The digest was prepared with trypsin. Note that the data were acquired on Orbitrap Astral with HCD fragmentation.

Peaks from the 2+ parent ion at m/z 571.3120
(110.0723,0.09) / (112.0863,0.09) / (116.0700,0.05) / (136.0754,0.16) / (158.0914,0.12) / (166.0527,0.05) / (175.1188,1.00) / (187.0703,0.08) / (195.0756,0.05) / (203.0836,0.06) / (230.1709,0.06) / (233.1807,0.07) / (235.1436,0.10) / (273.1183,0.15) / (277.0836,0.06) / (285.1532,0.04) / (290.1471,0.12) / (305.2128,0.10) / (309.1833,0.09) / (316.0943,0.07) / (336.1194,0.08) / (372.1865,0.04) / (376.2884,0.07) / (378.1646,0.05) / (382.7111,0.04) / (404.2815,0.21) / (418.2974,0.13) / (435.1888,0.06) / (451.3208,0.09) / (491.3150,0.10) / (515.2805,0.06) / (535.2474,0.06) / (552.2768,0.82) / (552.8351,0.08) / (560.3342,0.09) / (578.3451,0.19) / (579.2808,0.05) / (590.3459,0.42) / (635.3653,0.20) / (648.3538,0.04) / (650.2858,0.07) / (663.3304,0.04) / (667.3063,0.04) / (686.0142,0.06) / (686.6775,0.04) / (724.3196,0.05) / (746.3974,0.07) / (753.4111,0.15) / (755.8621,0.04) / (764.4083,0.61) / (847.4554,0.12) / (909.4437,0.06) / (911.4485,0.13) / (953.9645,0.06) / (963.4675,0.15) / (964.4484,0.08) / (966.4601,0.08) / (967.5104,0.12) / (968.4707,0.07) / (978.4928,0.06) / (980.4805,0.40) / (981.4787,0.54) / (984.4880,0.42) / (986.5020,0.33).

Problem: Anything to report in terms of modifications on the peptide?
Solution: Yes (a TMTpro tag on the N-terminus).

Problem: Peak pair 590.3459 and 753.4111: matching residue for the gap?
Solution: Spacing 163.0652 -> tyrosine (Y), residue mass 163.0633.

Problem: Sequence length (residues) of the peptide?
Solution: The peptide has 7 residues.

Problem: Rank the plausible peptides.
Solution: (tmtpro)-LGDYVDR [confident]

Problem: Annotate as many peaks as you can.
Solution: 112.0863 imm R-NH3; 136.0754 imm Y; 158.0914 y1-NH3; 175.1188 y1; 273.1183 y2-NH3; 290.1471 y2; 305.2128 cleaved tag; 336.1194 internal GDY; 372.1865 y3-NH3; 378.1646 internal DYV; 418.2974 b1; 435.1888 internal GDYV; 535.2474 y4-NH3; 552.2768 y4; 590.3459 b3; 650.2858 y5-NH3; 667.3063 y5; 724.3196 y6; 753.4111 b4; 967.5104 b6

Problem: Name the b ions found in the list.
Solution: b1, b3, b4 and b6.

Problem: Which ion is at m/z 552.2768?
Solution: The ion observed at m/z 552.2768 is y4. It represents the last 4 residues (YVDR), charge 1+.

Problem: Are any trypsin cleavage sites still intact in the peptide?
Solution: Zero missed sites.

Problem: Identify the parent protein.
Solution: Protein phosphatase 3 catalytic subunit alpha (PPP3CA, Q08209), residues 116 to 122 (not unique: other genes encoding it, 5).